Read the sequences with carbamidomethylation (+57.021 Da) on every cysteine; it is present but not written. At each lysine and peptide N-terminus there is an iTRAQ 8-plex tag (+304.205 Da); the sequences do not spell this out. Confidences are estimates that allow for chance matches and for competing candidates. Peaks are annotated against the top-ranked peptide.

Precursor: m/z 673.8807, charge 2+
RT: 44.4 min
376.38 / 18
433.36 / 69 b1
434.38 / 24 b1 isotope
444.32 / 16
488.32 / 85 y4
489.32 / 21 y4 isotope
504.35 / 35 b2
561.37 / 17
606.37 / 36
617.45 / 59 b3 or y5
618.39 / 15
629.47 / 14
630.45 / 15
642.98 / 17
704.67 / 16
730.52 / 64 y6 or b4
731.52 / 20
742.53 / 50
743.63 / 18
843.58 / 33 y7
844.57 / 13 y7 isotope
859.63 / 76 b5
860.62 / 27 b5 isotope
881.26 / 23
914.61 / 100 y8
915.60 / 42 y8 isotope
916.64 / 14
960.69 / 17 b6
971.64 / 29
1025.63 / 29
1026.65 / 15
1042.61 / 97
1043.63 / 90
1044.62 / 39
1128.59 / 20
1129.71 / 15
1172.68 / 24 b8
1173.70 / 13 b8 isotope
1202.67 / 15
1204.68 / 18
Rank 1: QAILETPDR, almost certain
Formula: C51[13C]7H99N16[15N]O19 | Precursor error: -3.0 ppm | Bond coverage: 5 of 8 | Order taken from the database: I3-E5, P7-D8

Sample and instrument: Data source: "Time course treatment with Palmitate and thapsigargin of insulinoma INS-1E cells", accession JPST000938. Source species: Rattus rattus. Sample details: material: INS-1E insulinoma cells; strain: INS-1E. The protease used was trypsin. The spectra come from LTQ Orbitrap Velos, and fragmentation was by CID. Fragment m/z values are accurate only to about 0.5.